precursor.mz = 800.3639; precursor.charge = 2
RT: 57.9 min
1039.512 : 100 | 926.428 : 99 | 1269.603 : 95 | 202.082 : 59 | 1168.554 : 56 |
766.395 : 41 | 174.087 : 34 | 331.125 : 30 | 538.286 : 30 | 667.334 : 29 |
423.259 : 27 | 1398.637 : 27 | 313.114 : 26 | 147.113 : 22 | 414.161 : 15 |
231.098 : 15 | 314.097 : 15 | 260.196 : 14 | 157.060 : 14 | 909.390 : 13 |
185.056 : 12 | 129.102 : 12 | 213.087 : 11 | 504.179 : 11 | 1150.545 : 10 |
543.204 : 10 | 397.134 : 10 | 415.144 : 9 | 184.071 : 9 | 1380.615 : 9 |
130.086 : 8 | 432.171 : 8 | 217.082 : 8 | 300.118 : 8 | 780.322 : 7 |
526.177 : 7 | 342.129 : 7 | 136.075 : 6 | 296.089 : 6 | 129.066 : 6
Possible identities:
1) NSETELC(+57.02)VEDYLK: 99%
Modified residues: carbamidomethylation on C7
Formula: C67H106N16O27S
Precursor error: -0.1 ppm
Backbone bonds with an ion: 11 of 12
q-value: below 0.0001
Protein match: alpha-1,3-glucan synthase (SMACR_05986, A0A8S8ZUS7)
Taxon: Sordaria macrospora
Peak assignments: 147.113 y1, 260.196 y2, 423.259 y3, 538.286 y4, 667.334 y5, 766.395 y6, 926.428 y7, 1039.512 y8, 1168.554 y9, 1269.603 y10, 1398.637 y11, 202.082 b2, 331.125 b3, 432.171 b4, 129.102 y1-H2O, 130.086 y1-NH3, 1150.545 y9-H2O, 184.071 b2-H2O, 185.056 b2-NH3, 313.114 b3-H2O, 314.097 b3-NH3, 414.161 b4-H2O, 415.144 b4-NH3, 543.204 b5-H2O, 174.087 a2, 213.087 internal-ET-H2O, 217.082 internal-SE, 231.098 internal-ET, 504.179 internal-C(+57.02)VED, 136.075 immonium Y

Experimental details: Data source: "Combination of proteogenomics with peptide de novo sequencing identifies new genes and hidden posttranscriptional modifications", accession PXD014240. The material is from Sordaria macrospora. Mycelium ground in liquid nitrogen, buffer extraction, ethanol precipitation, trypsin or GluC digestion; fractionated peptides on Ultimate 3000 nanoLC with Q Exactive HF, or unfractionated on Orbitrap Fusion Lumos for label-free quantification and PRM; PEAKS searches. Conditions of this sample: strain: R19027 (wild type); genotype: wild type; genome: PRJNA391581; material: mycelium; time: 7 days; medium: BMM liquid medium; method: trypsin digestion, pH 8. Proteolysis: trypsin.